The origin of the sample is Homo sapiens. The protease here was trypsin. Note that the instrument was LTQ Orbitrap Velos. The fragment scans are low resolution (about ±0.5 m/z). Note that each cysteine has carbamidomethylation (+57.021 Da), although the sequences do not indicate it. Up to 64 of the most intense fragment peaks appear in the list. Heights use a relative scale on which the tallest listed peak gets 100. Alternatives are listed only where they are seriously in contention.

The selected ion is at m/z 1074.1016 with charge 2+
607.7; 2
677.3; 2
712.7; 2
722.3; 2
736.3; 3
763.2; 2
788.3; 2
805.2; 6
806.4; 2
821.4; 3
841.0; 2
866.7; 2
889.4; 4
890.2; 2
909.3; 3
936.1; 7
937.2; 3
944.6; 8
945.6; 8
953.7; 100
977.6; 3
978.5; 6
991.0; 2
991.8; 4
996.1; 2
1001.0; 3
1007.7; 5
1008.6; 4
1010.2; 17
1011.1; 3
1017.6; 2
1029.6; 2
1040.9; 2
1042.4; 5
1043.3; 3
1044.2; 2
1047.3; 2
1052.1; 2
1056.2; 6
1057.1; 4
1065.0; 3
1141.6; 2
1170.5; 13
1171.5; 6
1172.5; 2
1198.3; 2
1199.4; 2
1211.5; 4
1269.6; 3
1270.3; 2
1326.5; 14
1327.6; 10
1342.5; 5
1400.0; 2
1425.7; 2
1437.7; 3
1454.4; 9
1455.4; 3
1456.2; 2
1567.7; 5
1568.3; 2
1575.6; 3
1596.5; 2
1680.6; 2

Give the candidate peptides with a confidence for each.
LKPQLLQGVYAMGFNRPSK (prob. 0.99)

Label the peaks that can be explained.
y7 (805.2); y8 (936.1); y10 (1170.5); y11 (1269.6); y12 (1326.5); y13 (1454.4); y14 (1567.7); y15 (1680.6); y17^2 (953.7); b7 (821.4); b9 (977.6); b11 (1211.5); b12 (1342.5); y7-17 (788.3); y13-17 (1437.7); y17-18^2 (944.6); parent-18^2 (1065.0); y7 M+1 (806.4); y8 M+1 (937.2); y10 M+1 (1171.5); y12 M+1 (1327.6); y13 M+1 (1455.4)